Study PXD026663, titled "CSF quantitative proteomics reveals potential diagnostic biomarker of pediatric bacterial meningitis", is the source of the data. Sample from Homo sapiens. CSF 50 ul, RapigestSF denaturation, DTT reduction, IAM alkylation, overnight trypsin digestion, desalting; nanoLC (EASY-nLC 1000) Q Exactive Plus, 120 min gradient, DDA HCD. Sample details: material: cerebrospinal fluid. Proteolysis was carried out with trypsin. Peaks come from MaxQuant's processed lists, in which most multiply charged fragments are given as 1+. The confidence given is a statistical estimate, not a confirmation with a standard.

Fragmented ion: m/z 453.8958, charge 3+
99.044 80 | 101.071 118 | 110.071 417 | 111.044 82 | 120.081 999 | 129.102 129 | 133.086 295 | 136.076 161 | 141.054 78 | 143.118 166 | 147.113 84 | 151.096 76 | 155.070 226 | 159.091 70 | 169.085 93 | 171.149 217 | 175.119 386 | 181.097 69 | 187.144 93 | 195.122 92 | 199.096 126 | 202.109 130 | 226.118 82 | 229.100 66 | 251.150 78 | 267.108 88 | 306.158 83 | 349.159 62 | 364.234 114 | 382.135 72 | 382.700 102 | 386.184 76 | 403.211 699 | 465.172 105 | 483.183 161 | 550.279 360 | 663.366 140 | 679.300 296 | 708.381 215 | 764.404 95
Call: HEDTLTLFPMR (0.99)
Modifications: none | Elemental formula: C60H94N16O18S | Calculated monoisotopic mass: 1358.6653 Da | Share of listed intensity explained: 60% | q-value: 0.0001 | From protein: Coagulation factor V (F5, P12259) | Location: 637-647 | Protein's organism: Homo sapiens | Observed mass: 1358.666 Da | Order taken from the database: H1-E2
Fragment matches:
- imm H, 110.071
- imm F, 120.081
- y1, 175.119
- y3(2+), 202.109
- int(PM), 229.100
- b2, 267.108
- y2, 306.158
- b6(2+), 349.159
- b3, 382.135
- y3-NH3, 386.184
- y3, 403.211
- b4-H2O, 465.172
- b4, 483.183
- y4, 550.279
- y5, 663.366
- b6-H2O, 679.300
- y6, 764.404